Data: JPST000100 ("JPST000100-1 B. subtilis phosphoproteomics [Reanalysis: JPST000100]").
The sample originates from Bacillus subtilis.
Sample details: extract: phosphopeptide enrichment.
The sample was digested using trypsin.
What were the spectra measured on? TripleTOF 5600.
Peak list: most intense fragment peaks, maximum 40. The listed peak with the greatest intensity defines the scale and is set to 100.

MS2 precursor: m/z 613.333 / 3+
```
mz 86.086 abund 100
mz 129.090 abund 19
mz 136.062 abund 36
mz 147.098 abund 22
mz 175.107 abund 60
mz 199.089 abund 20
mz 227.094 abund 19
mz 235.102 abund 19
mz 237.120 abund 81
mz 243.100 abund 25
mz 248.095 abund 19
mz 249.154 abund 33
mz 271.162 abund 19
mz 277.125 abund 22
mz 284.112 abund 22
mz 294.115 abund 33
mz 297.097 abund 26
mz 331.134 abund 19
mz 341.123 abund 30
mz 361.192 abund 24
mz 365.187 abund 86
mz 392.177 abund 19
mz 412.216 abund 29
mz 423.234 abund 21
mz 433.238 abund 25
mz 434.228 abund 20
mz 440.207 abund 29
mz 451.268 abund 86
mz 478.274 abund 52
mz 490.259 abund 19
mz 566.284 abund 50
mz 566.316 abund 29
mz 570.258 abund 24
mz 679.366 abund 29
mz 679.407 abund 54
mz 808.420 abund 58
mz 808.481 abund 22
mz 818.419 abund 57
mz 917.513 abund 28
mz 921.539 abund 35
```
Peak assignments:
365.187 b3
451.268 y3
808.420 y6
818.419 b8
478.274 b4
566.284 y4
679.366 y5
392.177 internal IDY
Peptide call: VHQLPEGGVLEIDYLR
Assignment confidence: 90%
Modifications: none; Calculated monoisotopic mass: 1836.9734 Da; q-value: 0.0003; Source protein: Antilisterial bacteriocin subtilosin biosynthesis protein AlbA (albA, P71011); Precursor neutral mass: 1836.977 Da; Order not shown by the fragments: V1-Q3, P5-G8, V9-L10, Y14-R16